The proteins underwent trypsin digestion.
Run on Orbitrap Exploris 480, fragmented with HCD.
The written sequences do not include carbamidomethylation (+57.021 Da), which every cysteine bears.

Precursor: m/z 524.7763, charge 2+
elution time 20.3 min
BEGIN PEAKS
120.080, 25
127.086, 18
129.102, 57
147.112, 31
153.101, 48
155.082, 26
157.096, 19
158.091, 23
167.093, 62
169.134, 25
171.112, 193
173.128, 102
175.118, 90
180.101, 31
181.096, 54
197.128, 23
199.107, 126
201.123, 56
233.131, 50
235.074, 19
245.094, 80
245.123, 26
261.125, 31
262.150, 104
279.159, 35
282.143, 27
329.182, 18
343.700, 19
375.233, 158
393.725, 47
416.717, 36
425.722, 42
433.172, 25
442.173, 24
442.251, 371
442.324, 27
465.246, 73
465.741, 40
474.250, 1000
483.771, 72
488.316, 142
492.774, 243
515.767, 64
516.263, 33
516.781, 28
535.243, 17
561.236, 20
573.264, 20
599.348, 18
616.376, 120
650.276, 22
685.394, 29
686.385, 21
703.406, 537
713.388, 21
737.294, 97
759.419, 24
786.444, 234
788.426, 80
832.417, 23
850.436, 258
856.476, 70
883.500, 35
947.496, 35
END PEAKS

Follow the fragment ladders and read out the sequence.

Precursor: m/z 524.7763; charge: 2+; neutral mass: 1047.538 Da.

Stepping through the y ions from the C-terminus, beginning from water plus a proton (19.018):
y1 175.118: +156.100 = R
y2 262.150: +87.032 = S
y3 375.233: +113.083 = L/I
y4 488.316: +113.083 = L/I
y5 616.376: +128.060 = Q
y6 703.406: +87.030 = S
y7 850.436: +147.030 = M(+15.99)
y8 947.496: +97.060 = P
Going from the last y ion to the whole peptide (MH+): 101.05 = T

With a proton (1.007) as the starting point, the b ladder from the N-terminus reads:
b2 199.107: +198.100 = a mass that would fit P + T
b4 433.172: +234.065 = a mass that would fit M(+15.99) + S
b5 561.236: +128.064 = Q

The match is the peptide TPM[+15.9949]SQILSR. Its calculated mass is 1047.538 Da. The steps do not tell L from I, so the letters chosen there are not shown by the ladders.

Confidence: 99%
Marked peaks:
158.091  y_1-17
171.112  a_2
173.128  internal LS-28
175.118  y_1
181.096  b_2-18
199.107  b_2
201.123  internal LS
235.074  internal M[+15.9949]S
245.094  internal PM[+15.9949]
245.123  y_2-17
262.150  y_2
282.143  b_3-64
329.182  internal SQI
375.233  y_3
393.725  y_7-64^2
416.717  y_7-18^2
425.722  y_7^2
433.172  b_4
442.251  y_8-64^2
465.246  y_8-18^2
465.741  y_8-17^2
474.250  y_8^2
488.316  y_4
492.774  parent-64^2
515.767  parent-18^2
516.263  parent-17^2
561.236  b_5
573.264  internal PM[+15.9949]SQI
599.348  y_5-17
616.376  y_5
685.394  y_6-18
686.385  y_6-17
703.406  y_6
786.444  y_7-64
832.417  y_7-18
850.436  y_7
883.500  y_8-64
947.496  y_8